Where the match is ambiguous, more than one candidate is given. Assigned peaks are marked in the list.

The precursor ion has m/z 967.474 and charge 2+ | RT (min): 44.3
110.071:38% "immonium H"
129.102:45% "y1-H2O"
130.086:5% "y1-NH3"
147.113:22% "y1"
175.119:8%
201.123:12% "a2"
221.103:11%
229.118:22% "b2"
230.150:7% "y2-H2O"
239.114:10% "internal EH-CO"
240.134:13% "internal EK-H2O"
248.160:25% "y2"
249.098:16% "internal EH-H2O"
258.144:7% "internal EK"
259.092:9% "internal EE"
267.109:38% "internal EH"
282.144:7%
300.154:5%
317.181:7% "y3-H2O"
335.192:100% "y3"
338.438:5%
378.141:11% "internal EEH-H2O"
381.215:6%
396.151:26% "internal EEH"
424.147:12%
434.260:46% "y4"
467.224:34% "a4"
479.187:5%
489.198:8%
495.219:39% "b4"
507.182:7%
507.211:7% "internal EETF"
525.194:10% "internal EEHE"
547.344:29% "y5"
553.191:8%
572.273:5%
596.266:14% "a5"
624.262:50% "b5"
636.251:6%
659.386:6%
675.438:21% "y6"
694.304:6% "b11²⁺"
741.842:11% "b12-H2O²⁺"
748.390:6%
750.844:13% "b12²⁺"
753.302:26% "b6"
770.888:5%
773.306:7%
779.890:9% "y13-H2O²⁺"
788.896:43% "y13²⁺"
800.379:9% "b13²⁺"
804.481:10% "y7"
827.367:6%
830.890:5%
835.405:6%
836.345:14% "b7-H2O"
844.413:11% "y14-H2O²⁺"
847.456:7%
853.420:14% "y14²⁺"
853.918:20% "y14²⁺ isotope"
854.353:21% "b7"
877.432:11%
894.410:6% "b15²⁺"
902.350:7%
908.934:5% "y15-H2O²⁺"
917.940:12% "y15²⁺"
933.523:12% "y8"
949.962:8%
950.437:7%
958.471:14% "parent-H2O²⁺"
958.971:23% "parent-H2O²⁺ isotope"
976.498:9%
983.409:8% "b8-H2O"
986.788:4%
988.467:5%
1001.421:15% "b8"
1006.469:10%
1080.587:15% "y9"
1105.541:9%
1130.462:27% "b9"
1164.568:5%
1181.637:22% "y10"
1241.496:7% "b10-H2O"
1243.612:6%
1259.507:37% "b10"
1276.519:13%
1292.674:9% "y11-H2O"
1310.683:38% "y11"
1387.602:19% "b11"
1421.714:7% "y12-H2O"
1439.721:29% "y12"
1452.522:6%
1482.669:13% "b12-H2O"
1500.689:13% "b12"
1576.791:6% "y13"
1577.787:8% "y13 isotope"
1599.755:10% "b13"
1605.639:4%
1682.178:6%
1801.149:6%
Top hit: VEEHEETFEEKLVSTK
Reliability: 99%
Modifications: none; Formula: C84H132N20O32; Monoisotopic mass: 1932.9317 Da; Explained intensity: 83%; Protein's organism: Homo sapiens; Neutral mass: 1932.933 Da; Residues whose order the peaks leave open: none

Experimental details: Sample organism: Homo sapiens. Conditions of this sample: clinical group: histologically normal; time: adult; material: frontal cortex; extract: basic reversed-phase peptide fractionation; method: basic reversed-phase fractionation, LTQ Orbitrap Elite; fraction: 08. Digestion was done with trypsin. Fragmentation by HCD.